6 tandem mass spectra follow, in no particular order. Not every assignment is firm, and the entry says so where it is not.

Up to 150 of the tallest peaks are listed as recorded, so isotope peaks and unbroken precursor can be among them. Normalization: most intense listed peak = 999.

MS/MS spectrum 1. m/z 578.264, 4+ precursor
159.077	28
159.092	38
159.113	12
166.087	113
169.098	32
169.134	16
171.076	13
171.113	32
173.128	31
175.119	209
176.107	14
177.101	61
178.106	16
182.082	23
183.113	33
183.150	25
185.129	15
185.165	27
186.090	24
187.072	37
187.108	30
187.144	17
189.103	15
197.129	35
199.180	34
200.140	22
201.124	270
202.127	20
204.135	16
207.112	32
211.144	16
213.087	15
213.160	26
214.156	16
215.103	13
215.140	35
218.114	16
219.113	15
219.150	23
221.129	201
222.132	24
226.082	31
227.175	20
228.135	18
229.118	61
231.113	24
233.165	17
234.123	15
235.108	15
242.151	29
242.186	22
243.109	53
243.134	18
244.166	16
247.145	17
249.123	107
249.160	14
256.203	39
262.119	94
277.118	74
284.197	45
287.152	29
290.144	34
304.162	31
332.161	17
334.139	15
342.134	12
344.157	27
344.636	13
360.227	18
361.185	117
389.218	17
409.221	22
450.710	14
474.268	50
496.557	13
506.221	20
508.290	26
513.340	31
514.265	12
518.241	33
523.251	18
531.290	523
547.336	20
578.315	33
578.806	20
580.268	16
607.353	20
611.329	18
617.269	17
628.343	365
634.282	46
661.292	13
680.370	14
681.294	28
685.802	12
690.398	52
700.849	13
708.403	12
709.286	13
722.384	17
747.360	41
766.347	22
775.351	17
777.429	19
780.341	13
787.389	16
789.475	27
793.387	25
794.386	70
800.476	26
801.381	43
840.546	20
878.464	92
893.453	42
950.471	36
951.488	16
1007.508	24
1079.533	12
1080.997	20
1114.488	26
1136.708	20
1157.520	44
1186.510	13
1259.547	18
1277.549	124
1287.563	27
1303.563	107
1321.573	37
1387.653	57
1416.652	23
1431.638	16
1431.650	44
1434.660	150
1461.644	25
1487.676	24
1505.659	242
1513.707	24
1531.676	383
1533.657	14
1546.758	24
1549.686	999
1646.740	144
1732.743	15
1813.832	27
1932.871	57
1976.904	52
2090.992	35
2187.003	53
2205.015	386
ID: no confident match

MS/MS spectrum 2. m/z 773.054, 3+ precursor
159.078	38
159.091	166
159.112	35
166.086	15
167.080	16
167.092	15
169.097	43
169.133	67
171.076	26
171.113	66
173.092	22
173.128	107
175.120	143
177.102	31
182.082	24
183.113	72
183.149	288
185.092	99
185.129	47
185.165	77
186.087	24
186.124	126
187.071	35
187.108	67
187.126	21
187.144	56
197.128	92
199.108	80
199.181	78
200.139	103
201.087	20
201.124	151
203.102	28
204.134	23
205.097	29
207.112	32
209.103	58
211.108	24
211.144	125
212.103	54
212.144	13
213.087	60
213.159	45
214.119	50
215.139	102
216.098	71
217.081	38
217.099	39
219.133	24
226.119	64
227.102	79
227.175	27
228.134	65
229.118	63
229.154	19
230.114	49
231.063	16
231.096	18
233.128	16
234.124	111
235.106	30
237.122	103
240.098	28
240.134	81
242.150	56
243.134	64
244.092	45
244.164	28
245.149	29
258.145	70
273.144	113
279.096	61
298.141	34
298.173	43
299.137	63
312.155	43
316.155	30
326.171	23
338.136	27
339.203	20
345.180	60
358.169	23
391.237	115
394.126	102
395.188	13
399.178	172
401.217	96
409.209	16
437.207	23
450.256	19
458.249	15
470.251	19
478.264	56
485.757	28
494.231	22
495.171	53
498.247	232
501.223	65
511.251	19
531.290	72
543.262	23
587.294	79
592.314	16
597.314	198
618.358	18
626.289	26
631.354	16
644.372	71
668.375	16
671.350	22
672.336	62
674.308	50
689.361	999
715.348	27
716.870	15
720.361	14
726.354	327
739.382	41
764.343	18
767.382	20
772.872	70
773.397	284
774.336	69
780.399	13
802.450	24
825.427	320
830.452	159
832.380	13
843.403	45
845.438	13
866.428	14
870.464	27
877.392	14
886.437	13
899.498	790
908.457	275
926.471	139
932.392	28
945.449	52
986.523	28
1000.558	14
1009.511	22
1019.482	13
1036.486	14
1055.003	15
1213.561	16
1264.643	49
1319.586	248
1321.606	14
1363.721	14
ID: [Carbamidomethyl]-GFHVVEVTYDDVPIPNSPFK [0.50]; alternatively GFH[Carbamidomethyl]VVEVTYDDVPIPNSPFK [0.40]
The doubt is over which residue is modified.
Interpreted peaks under the best match: 689.361 -> y6; 899.498 -> y8; 726.354 -> b6; 825.427 -> b7; 183.149 -> int PI-CO; 908.457 -> b8-H2O; 1319.586 -> b11; 498.247 -> b4; 597.314 -> b5; 399.178 -> b3; 201.124 -> int VT; 926.471 -> b8; 211.144 -> int PI; 391.237 -> y3; 234.124 -> a2; 173.128 -> int VT-CO; 394.126 -> int YDD; 185.092 -> int SP; 197.128 -> int VP; 183.113 -> int VT-H2O; 169.133 -> int VP-CO; 299.137 -> int PNS; 229.118 -> int VE; 672.336 -> y6-NH3; 279.096 -> int YD; 345.180 -> y6++; 478.264 -> y4; 212.103 -> int PN; 495.171 -> int TYDD; 312.155 -> int DVP; 802.450 -> y7; 211.108 -> int VE-H2O; 671.350 -> y6-H2O; 767.382 -> precursor-NH3+++; 470.251 -> a4; 450.256 -> y8++; 167.080 -> int SP-H2O; 592.314 -> y5; 231.063 -> int DD

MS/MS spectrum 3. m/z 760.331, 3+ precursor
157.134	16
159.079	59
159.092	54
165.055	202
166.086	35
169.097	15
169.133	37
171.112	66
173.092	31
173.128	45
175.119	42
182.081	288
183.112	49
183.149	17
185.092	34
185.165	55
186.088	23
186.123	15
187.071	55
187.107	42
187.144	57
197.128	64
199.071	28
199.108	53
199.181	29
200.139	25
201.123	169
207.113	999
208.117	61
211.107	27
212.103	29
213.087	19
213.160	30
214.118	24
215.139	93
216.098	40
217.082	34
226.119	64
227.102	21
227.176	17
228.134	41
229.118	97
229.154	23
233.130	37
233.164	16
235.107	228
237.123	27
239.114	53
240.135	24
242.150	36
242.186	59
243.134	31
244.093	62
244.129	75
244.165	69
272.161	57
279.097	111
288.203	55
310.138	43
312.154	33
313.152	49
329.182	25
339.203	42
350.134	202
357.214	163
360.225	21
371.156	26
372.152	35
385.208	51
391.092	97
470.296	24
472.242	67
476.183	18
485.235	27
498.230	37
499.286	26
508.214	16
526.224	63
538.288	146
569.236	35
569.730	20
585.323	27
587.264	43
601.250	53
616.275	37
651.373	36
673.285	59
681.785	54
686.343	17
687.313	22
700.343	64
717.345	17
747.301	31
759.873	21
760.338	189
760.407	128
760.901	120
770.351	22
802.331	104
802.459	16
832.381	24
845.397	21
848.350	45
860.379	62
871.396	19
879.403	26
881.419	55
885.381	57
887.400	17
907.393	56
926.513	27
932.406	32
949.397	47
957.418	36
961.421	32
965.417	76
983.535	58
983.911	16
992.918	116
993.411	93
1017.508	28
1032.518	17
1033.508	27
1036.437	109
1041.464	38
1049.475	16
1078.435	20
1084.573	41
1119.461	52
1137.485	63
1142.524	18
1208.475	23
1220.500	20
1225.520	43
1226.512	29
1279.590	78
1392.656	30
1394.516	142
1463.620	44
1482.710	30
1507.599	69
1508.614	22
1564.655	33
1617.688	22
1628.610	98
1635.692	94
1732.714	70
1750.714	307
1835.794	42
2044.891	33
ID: AYDATTHFETTC[Carbamidomethyl]DDIKDIY [0.99]
Calculated mass: 2277.9736 Da | Specificity: one end was not made by the enzyme | Order not shown by the fragments: A1-Y2, A4-T5, T6-F8, K16-D17
Interpreted peaks: 207.113 -> a2; 182.081 -> y1; 235.107 -> b2; 350.134 -> b3; 357.214 -> int DIK; 538.288 -> y4; 992.918 -> b17++; 1036.437 -> b9; 1628.610 -> b14; 391.092 -> int C[Carbamidomethyl]DD; 965.417 -> y16++; 472.242 -> int DDIK; 1137.485 -> b10; 208.117 -> a2 13C; 907.393 -> b8; 881.419 -> y7; 1119.461 -> b10-H2O; 1225.520 -> y10-H2O; 1041.464 -> y8; 651.373 -> y5; 569.236 -> b10++; 2044.891 -> y17; 879.403 -> y14++; 470.296 -> int IKDI; 1220.500 -> b11-H2O; 1142.524 -> y9; 983.911 -> b17-H2O++; 1049.475 -> b18++

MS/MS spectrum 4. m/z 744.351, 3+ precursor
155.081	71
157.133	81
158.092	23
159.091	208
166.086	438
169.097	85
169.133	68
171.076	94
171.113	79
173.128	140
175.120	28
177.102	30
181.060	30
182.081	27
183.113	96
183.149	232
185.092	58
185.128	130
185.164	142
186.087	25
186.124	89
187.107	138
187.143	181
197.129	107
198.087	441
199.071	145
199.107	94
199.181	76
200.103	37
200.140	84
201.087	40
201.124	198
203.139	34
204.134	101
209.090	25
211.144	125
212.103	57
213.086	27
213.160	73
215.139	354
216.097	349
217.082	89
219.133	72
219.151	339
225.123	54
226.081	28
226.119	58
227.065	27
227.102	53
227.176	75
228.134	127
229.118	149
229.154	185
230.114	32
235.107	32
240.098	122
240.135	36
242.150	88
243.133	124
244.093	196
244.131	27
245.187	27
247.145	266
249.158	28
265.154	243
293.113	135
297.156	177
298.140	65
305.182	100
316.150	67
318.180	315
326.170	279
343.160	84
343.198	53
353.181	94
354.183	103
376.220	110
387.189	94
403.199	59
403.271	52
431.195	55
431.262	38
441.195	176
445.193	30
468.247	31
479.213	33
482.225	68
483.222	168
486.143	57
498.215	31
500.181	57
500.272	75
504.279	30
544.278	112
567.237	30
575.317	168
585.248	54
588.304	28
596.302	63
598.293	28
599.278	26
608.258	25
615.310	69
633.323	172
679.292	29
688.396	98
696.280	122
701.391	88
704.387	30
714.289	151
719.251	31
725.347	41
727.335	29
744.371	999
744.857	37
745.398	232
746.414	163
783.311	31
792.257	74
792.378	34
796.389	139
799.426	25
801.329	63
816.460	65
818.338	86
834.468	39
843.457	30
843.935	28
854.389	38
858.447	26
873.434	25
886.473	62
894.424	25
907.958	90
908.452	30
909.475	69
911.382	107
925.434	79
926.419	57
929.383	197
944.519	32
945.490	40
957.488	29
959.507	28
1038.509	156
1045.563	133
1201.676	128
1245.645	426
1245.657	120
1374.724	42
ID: FVAISDLYEPIDDGSESQVF [0.90]
Calculated mass: 2230.0318 Da | Specificity: one end was not made by the enzyme | Order not shown by the fragments: F1-V2, S5-D6, P10-Q18
Interpreted peaks: 166.086 -> y1; 219.151 -> a2; 318.180 -> b3; 247.145 -> b2; 265.154 -> y2; 633.323 -> b6; 746.414 -> b7; 1038.509 -> b9; 615.310 -> b6-H2O; 909.475 -> b8; 403.271 -> a4; 431.262 -> b4; 679.292 -> y6-NH3

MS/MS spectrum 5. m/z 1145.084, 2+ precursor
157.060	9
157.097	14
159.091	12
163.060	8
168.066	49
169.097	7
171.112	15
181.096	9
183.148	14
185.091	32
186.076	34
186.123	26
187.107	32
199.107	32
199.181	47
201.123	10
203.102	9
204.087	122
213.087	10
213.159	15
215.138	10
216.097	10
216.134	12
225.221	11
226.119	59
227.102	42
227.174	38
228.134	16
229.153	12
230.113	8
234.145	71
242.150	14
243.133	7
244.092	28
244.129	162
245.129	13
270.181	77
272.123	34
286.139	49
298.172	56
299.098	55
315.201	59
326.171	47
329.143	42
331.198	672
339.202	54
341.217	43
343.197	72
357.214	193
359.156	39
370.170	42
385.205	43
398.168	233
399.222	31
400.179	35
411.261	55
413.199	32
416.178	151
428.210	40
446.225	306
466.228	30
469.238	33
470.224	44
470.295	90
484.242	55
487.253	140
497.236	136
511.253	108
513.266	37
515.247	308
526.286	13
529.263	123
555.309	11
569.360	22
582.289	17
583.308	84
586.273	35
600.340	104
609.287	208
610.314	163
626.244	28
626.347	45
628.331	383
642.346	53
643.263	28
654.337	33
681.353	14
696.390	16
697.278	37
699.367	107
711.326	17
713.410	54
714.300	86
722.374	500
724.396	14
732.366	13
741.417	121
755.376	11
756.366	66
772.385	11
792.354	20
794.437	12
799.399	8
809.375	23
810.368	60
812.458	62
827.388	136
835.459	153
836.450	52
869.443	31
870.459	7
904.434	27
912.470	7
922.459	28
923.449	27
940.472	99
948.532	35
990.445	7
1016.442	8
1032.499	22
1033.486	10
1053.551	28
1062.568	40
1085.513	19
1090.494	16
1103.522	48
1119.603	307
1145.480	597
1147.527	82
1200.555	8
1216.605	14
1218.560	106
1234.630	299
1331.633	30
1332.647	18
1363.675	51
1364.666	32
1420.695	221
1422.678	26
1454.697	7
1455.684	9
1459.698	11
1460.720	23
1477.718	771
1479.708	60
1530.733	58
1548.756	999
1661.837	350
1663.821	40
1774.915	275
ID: GDVSGVLIAGGEN[Deamidated]GNIILYDPSK [0.99]
Calculated mass: 2288.1536 Da | Order not shown by the fragments: G1-V3, G14-N15, S22-K23
Interpreted peaks: 1548.756 -> y15; 1477.718 -> y14; 331.198 -> y3; 722.374 -> y6; 628.331 -> b7; 1661.837 -> y16; 515.247 -> b6; 1119.603 -> y10; 446.225 -> y4; 1234.630 -> y11; 1774.915 -> y17; 398.168 -> b5-H2O; 1420.695 -> y13; 609.287 -> y5; 357.214 -> int SGVL; 610.314 -> b7-H2O; 244.129 -> a3; 835.459 -> y7; 416.178 -> b5; 487.253 -> a6; 497.236 -> b6-H2O; 741.417 -> b8; 600.340 -> a7; 270.181 -> int GVL; 343.197 -> int VSGV; 234.145 -> y2; 812.458 -> b9; 1530.733 -> y15-H2O; 1363.675 -> y12; 199.181 -> int LI-CO; 341.217 -> int NII; 428.210 -> y4-H2O; 359.156 -> b4; 227.174 -> int LI; 948.532 -> y8; 272.123 -> b3; 185.091 -> int PS; 187.107 -> int VS; 244.092 -> int GGE; 228.134 -> int NI; 213.159 -> int VL; 157.097 -> int GV; 242.150 -> int IAG; 216.134 -> y2-H2O; 794.437 -> b9-H2O; 1459.698 -> y14-H2O; 213.087 -> int DP; 169.097 -> int VS-H2O; 1454.697 -> b16

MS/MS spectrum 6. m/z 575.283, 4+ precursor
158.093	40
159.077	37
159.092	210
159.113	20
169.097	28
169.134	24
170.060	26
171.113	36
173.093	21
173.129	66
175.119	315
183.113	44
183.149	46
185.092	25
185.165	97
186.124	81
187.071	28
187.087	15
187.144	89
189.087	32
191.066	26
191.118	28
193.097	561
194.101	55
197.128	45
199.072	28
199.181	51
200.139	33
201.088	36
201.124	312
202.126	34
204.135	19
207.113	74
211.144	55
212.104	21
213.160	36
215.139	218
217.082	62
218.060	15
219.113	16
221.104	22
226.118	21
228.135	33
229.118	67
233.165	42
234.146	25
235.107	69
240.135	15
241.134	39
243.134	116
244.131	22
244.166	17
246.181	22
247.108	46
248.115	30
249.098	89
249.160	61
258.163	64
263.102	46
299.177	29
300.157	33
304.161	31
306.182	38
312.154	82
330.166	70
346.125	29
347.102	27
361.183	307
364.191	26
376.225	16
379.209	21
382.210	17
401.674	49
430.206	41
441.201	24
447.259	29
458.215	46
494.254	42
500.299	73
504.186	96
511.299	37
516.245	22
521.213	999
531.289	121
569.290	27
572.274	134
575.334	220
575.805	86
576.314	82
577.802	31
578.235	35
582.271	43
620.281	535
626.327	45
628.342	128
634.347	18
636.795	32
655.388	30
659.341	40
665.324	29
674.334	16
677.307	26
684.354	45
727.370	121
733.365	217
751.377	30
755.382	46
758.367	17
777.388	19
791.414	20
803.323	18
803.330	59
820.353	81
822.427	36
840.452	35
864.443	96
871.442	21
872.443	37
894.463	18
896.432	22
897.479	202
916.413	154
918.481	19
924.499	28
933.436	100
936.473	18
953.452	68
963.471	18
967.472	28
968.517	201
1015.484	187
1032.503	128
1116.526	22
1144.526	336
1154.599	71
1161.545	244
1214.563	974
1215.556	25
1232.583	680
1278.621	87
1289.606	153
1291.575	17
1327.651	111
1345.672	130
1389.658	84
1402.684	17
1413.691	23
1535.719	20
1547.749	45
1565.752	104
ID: no peptide assigned

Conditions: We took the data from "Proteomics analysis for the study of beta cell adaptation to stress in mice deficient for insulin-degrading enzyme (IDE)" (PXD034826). The sample derives from Mus musculus. Digestion was done with trypsin. MS/MS acquired on timsTOF. Peaks come from MaxQuant's processed lists, in which most multiply charged fragments are given as 1+.